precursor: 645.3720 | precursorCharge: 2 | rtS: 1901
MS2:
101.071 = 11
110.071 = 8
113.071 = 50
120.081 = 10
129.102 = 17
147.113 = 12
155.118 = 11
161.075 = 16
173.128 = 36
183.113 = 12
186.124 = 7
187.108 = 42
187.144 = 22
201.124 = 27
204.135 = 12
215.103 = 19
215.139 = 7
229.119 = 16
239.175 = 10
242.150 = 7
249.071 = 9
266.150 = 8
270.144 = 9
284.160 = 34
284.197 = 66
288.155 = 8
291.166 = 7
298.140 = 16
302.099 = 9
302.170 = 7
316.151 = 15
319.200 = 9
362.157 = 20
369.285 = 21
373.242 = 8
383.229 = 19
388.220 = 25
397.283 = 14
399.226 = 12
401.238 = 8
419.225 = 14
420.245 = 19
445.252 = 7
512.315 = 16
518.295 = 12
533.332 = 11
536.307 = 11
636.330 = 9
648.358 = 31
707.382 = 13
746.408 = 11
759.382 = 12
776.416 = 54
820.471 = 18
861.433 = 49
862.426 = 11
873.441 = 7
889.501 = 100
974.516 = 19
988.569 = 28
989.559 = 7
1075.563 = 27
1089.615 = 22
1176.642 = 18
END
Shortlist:
1. LSTVLQDITTAK (99%)
Molecular formula: C56H100N14O20 | Mass error: +4.4 ppm | Cleavages seen: 10 of 11 | Protein: Phosphoribosyltransferase (Celly_0403, F0RIB2) | Protein positions: 48-59 | Protein's organism: Cellulophaga lytica | Residues the ladder does not order: T10-A11
Peak annotations: immonium Q (101.07), y1-H2O+ (129.10), y1+ (147.11), a2+ (173.13), b2-H2O+ (183.11), b2+ (201.12), int. STV-H2O (270.14), b3-H2O+ (284.16), int. STV (288.16), b3+ (302.17), y3+ (319.20), a4+ (373.24), b4-H2O+ (383.23), b4+ (401.24), y4+ (420.25), y8++ (445.25), y5+ (533.33), y10-H2O++ (536.31), y6+ (648.36), y7-NH3+ (759.38), y7+ (776.42), y8+ (889.50), y9+ (988.57), y10+ (1089.62), y11+ (1176.64)

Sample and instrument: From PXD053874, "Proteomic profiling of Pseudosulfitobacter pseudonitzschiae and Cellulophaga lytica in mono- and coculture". Organisms in this study: Cellulophaga lytica and Pseudosulfitobacter pseudonitzschiae. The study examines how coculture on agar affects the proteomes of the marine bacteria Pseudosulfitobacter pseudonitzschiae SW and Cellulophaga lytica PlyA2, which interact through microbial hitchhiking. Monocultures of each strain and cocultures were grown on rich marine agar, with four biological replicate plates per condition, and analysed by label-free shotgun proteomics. Experimental condition: material: cells from agar colonies; medium: RMAR agar (1.2% agar). The digesting enzyme was trypsin. MS2 spectra: HCD, acquired on Orbitrap Exploris 480.